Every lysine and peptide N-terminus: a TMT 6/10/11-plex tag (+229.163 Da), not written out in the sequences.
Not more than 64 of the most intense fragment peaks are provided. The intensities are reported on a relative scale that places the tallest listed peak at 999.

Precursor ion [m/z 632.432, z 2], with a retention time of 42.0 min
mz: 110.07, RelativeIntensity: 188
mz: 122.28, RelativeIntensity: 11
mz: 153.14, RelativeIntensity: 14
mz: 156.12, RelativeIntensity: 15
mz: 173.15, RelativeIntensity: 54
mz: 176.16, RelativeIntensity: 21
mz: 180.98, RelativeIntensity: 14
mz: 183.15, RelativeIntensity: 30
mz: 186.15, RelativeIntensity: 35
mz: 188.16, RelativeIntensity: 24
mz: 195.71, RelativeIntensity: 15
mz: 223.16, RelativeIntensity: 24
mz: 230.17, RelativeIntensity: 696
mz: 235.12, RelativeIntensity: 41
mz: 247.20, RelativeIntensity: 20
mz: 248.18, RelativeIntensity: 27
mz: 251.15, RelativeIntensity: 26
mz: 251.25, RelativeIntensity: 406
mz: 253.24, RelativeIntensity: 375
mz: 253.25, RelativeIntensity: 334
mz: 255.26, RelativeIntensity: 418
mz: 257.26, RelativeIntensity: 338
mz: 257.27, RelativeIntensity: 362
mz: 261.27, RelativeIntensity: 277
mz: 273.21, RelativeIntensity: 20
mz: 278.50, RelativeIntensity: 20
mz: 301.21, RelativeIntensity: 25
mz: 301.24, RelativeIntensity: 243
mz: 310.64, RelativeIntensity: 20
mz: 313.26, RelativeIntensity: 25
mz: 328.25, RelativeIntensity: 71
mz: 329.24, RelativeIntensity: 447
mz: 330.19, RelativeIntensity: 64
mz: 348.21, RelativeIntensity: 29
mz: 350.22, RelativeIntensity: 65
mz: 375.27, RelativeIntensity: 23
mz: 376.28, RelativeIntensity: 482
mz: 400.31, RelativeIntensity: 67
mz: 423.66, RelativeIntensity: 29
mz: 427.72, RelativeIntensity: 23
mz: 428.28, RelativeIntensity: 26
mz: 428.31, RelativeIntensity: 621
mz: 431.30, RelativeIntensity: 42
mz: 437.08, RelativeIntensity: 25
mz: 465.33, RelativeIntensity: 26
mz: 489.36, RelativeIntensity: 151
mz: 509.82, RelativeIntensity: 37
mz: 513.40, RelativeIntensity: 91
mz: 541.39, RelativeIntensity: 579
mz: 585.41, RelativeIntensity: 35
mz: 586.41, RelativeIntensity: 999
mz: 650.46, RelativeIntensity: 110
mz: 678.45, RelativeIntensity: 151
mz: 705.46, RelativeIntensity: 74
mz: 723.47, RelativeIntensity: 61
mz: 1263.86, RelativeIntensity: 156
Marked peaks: 376.28 (y_1), 489.36 (y_2), 586.41 (y_3), 723.47 (y_4), 329.24 (b_1), 428.31 (b_2), 541.39 (b_3), 678.45 (b_4), 705.46 (y_4-H2O), 301.24 (a_1), 400.31 (a_2), 513.40 (a_3), 650.46 (a_4), 1263.86 (precursor), 223.16 (internal LH-CO), 235.12 (internal HP), 251.15 (internal LH), 348.21 (internal LHP), 350.22 (internal VLH), 110.07 (imm(H)), 230.17 (whole tag)
Putative peptide: VVLHPIK, probability 99%
Calculated mass: 1262.8480 Da; Intensity explained: 62%; Bond coverage: 6 of 6

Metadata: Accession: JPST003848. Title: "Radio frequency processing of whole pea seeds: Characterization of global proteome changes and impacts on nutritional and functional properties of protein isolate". Organism of origin: Lathyrus oleraceus subsp. oleraceus. Sample details: material: seed protein isolate. Digestion protease: trypsin. MS instrument: Q Exactive.